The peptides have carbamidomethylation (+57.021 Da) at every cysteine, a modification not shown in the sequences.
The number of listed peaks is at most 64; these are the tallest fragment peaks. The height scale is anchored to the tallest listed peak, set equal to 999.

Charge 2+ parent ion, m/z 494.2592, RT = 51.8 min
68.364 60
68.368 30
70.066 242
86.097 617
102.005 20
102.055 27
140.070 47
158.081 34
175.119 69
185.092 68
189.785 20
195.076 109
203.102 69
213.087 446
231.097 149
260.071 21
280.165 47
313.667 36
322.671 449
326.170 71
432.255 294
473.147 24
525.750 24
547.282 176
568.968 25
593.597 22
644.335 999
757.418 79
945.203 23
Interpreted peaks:
m/z 175.119: y1 +R
m/z 432.255: y4 +GTV
m/z 547.282: y5 +D
m/z 644.335: y6 +P
m/z 322.671: y6(2+)
m/z 757.418: y7 +L
m/z 231.097: b2 +ET
m/z 313.667: y6-H2O(2+)
m/z 213.087: b2-H2O
m/z 326.170: b3-H2O
m/z 102.055: a1
m/z 203.102: a2
m/z 70.066: immonium P
m/z 86.097: immonium L/I
Sequences that fit:
- ETLPDGTVR (prob. 0.99)
Explained intensity: 87%; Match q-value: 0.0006; Observed mass: 986.504 Da; Stretches of unproven order: E1-T2, G6-V8

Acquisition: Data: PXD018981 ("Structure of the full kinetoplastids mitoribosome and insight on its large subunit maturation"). Organisms in this study: Leishmania tarentolae and Trypanosoma cruzi cruzi. For digestion, trypsin was used. MS instrument: Q Exactive.